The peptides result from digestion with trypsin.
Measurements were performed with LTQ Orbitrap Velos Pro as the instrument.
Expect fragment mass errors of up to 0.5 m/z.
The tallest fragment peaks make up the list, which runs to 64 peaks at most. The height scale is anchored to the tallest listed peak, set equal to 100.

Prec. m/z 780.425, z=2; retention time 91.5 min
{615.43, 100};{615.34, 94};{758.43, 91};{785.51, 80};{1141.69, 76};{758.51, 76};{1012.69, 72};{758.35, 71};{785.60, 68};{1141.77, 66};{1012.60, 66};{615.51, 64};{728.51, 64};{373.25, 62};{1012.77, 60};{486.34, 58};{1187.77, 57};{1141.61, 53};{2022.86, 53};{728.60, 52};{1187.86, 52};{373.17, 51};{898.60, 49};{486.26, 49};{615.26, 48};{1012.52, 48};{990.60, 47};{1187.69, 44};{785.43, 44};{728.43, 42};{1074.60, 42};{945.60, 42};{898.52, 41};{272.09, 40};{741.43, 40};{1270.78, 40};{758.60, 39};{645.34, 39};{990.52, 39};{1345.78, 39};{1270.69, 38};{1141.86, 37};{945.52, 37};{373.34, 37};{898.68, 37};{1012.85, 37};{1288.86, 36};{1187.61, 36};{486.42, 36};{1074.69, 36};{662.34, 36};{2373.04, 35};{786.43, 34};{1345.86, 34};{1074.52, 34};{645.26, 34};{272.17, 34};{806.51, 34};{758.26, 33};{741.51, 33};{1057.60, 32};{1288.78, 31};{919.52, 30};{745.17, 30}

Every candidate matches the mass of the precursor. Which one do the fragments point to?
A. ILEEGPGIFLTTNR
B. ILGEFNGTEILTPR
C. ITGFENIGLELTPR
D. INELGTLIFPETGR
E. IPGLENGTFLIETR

Select C (ITGFENIGLELTPR).

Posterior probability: 0.99
Fragment ions: 373.25 [y3], 486.34 [y4], 615.43 [y5], 728.51 [y6], 785.51 [y7], 898.60 [y8], 1012.69 [y9], 1141.69 [y10], 1288.86 [y11], 1345.78 [y12], 662.34 [b6], 945.60 [b9], 1074.60 [b10], 1187.77 [b11], 272.09 [b3 or y2], 645.26 [y11^2 or b6-NH3]